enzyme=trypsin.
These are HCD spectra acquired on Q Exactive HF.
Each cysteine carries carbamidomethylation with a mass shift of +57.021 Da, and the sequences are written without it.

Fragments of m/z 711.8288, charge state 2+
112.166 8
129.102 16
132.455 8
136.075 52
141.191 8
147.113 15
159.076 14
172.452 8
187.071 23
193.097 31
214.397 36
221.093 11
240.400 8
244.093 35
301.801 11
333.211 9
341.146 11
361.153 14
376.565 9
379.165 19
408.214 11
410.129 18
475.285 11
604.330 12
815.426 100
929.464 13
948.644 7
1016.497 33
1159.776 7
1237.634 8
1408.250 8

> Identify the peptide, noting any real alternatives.
GEGYSNPNEGATVK
Confidence: 99%

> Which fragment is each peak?
y1-H2O at 129.102; immonium Y at 136.075; y1 at 147.113; a2 at 159.076; b2 at 187.071; GY-CO internal at 193.097; GY internal at 221.093; b3 at 244.093; PNE internal at 341.146; y8^2 at 408.214; y5 at 475.285; y6 at 604.330; y8 at 815.426; y9 at 929.464; y10 at 1016.497

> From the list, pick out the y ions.
y1, y5, y6, y8, y9 and y10.